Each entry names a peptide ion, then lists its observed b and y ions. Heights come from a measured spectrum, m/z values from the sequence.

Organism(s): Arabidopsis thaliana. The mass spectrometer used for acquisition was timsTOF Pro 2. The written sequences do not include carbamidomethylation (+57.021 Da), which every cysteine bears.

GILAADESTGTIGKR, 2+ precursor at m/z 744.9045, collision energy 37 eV
  [303.214,61] [y2]
  [355.234,100] [b4]
  [360.235,67] [y3]
  [541.298,38] [b6]
  [574.367,71] [y5]
  [631.389,91] [y6]
  [732.436,80] [y7]
  [757.373,54] [b8]
  [819.468,65] [y8]
  [948.511,71] [y9]
  [1063.538,60] [y10]
  [1134.575,46] [y11]
  [1205.612,77] [y12]

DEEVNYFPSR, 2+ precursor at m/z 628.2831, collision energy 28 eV
  [245.077,79] [b2]
  [359.204,75] [y3]
  [374.119,100] [b3]
  [473.188,61] [b4]
  [506.272,69] [y4]
  [587.231,60] [b5]
  [669.336,7] [y5]
  [783.378,64] [y6]
  [882.447,76] [y7]
  [1011.489,55] [y8]

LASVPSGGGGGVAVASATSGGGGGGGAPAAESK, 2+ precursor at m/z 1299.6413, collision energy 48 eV
  [363.187,100] [y3]
  [371.229,35] [b4]
  [602.314,71] [y6]
  [612.335,70] [b7]
  [939.489,35] [b12]
  [1015.480,34] [y13]
  [1072.502,24] [y14]
  [1109.595,28] [b14]
  [1180.632,34] [b15]

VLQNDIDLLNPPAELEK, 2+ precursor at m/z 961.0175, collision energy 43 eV
  [276.155,64] [y2]
  [341.218,39] [b3]
  [389.239,63] [y3]
  [570.288,38] [b5]
  [683.372,38] [b6]
  [686.372,56] [y6]
  [783.425,100] [y7]
  [798.399,86] [b7]
  [897.468,83] [y8]
  [911.483,50] [b8]
  [1010.552,67] [y9]
  [1024.567,49] [b9]
  [1138.610,21] [b10]
  [1238.663,68] [y11]
  [1466.774,29] [y13]
  [1532.796,15] [b14]

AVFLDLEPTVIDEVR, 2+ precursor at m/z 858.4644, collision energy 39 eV
  [318.181,94] [b3]
  [403.230,77] [y3]
  [431.265,37] [b4]
  [546.292,47] [b5]
  [631.341,80] [y5]
  [659.376,61] [b6]
  [730.409,48] [y6]
  [831.457,53] [y7]
  [928.510,58] [y8]
  [1057.552,60] [y9]
  [1085.588,60] [b10]
  [1170.636,61] [y10]
  [1285.663,100] [y11]
  [1398.747,27] [y12]

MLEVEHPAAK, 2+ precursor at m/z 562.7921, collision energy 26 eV
  [374.174,66] [b3]
  [386.240,64] [y4]
  [523.299,59] [y5]
  [652.341,96] [y6]
  [751.410,79] [y7]
  [836.397,100] [b7]
  [880.452,58] [y8]
  [978.471,10] [b9]
  [993.536,31] [y9]

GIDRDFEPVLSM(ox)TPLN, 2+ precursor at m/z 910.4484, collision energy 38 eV
  [343.198,95] [y3]
  [444.245,100] [y4]
  [591.281,39] [y5]
  [678.313,39] [y6]
  [833.379,71] [b7]
  [987.518,56] [y9]
  [1029.500,61] [b9]
  [1142.584,47] [b10]
  [1376.651,24] [b12]
  [1477.699,22] [b13]

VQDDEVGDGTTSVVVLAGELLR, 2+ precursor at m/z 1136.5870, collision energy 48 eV
  [530.330,72] [y4]
  [587.231,23] [b5]
  [587.351,12] [y5]
  [658.388,56] [y6]
  [686.299,64] [b6]
  [743.321,84] [b7]
  [771.472,100] [y7]
  [858.348,38] [b8]
  [870.541,34] [y8]
  [969.609,72] [y9]
  [1068.678,62] [y10]
  [1117.464,27] [b11]
  [1155.710,54] [y11]
  [1256.757,13] [y12]
  [1303.565,44] [b13]
  [1357.805,53] [y13]
  [1402.633,39] [b14]
  [1501.702,40] [b15]
  [1586.875,17] [y16]

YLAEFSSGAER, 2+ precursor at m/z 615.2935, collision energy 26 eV
  [477.234,13] [b4]
  [519.252,100] [y5]
  [606.284,58] [y6]
  [624.303,41] [b5]
  [753.353,67] [y7]
  [882.395,54] [y8]
  [953.432,65] [y9]
  [1066.516,22] [y10]

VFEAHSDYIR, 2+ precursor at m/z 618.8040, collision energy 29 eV
  [376.187,88] [b3]
  [451.266,61] [y3]
  [653.325,45] [y5]
  [786.342,51] [b7]
  [790.384,84] [y6]
  [861.421,100] [y7]
  [990.464,58] [y8]
  [1137.532,42] [y9]

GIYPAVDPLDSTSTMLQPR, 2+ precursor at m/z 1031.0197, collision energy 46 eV
  [431.229,40] [b4]
  [502.266,26] [b5]
  [513.314,54] [y4]
  [601.334,42] [b6]
  [644.355,27] [y5]
  [716.361,100] [b7]
  [745.403,30] [y6]
  [832.435,23] [y7]
  [933.482,49] [y8]
  [1128.557,41] [b11]
  [1345.678,9] [y12]
  [1460.705,33] [y13]